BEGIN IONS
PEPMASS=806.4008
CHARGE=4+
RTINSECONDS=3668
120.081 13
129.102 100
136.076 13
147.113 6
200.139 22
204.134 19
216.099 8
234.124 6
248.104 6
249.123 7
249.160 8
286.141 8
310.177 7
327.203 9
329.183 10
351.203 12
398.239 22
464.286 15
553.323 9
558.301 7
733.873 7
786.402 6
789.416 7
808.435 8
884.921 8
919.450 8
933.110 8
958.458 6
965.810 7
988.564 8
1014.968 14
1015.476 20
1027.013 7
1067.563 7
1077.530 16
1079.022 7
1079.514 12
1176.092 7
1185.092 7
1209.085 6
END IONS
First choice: AKEFTNVYIKNFGEDMDDERLKDLFGK
Confidence: probable, 90%
Competing matches: none
Modified residues: none; Formula: C144H220N36O46S; Precursor mass error: +1.2 ppm; Bonds covered: 10 of 26; Protein: Polyadenylate-binding protein 1 (PABPC1, P11940); Location: 187-213; Taxon: Homo sapiens; Order not fixed by the main ion series: A1-K2, F4-I9, N11-D15, M16-D18, E19-D23
Labelled peaks:
- F immonium, 120.081
- y1-H2O+, 129.102
- Y immonium, 136.076
- y1+, 147.113
- b2+, 200.139
- y2+, 204.134
- b3+, 329.183
- y3+, 351.203
- y4+, 464.286
- y9++, 553.323
- y12++, 733.873
- y17++, 1014.968
- y17++ isotope, 1015.476
- y18++, 1079.022

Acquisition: The sample originates from Homo sapiens. Conditions of this sample: clinical group: histologically normal; time: fetal; material: ovary; extract: basic reversed-phase peptide fractionation; method: basic reversed-phase fractionation, LTQ Orbitrap Elite; fraction: 17. The proteins had been digested by trypsin. Precursor fragmentation: HCD.